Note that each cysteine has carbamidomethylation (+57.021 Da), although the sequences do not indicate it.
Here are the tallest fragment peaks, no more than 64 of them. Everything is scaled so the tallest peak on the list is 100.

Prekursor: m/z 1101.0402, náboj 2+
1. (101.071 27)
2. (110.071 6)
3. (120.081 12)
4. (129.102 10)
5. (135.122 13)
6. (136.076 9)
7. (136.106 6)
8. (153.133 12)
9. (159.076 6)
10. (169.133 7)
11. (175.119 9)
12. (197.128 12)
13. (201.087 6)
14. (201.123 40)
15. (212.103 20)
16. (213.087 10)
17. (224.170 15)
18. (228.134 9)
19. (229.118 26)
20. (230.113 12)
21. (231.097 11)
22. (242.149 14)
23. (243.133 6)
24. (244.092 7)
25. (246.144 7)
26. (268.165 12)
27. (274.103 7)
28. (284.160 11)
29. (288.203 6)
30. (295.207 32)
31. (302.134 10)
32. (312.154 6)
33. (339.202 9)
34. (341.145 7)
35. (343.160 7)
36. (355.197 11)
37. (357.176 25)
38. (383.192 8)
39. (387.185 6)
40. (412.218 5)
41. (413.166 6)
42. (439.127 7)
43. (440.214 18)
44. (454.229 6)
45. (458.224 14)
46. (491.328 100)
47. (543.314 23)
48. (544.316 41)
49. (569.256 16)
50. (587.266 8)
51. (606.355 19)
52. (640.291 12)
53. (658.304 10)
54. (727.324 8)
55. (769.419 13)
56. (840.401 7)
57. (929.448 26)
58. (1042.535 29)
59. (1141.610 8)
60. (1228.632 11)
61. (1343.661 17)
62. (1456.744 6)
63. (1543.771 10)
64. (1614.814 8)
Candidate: DLQTEASLDSVLCYDPVAAK(+6)
How sure: firm
Runners-up: n/a
Molecular formula: C88[13C]6H151N23O35S | Error: -0.3 ppm | Backbone bonds with an ion: 17 of 19 | Protein: Kelch-like protein 41 (Klhl41, A2AUC9) | Protein positions: 407-426 | Residues the ladder does not order: D1-L2, P16-V17
Assigned peaks:
- 101.071: immonium Q
- 135.122: y(1)-H2O
- 136.076: immonium Y
- 136.106: y(1)-NH3
- 153.133: y(1)
- 159.076: AS internal
- 169.133: PV-CO internal
- 197.128: PV internal
- 201.087: EA internal
- 201.123: a(2)
- 212.103: QT-H2O internal
- 213.087: DP internal
- 224.170: y(2)
- 229.118: b(2)
- 230.113: QT internal
- 231.097: TE internal
- 242.149: LQ internal
- 268.165: PVA internal
- 295.207: y(3)
- 302.134: TEA internal
- 312.154: DPV internal
- 339.202: PVAA internal
- 357.176: b(3)
- 383.192: DPVA internal
- 387.185: ASLD internal
- 439.127: CYD internal
- 440.214: b(4)-H2O
- 458.224: b(4)
- 491.328: y(5)
- 569.256: b(5)-H2O
- 587.266: b(5)
- 606.355: y(6)
- 640.291: b(6)-H2O
- 658.304: b(6)
- 727.324: b(7)-H2O
- 769.419: y(7)
- 840.401: b(8)-H2O
- 929.448: y(8)
- 1042.535: y(9)
- 1141.610: y(10)
- 1228.632: y(11)
- 1343.661: y(12)
- 1456.744: y(13)
- 1543.771: y(14)
- 1614.814: y(15)

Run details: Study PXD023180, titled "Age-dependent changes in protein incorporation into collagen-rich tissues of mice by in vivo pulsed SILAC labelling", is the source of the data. Material from Mus musculus was analysed. Recorded for this sample: treatment: pulsed SILAC heavy lysine diet. Protease for the digest: trypsin. The method of fragmentation was HCD.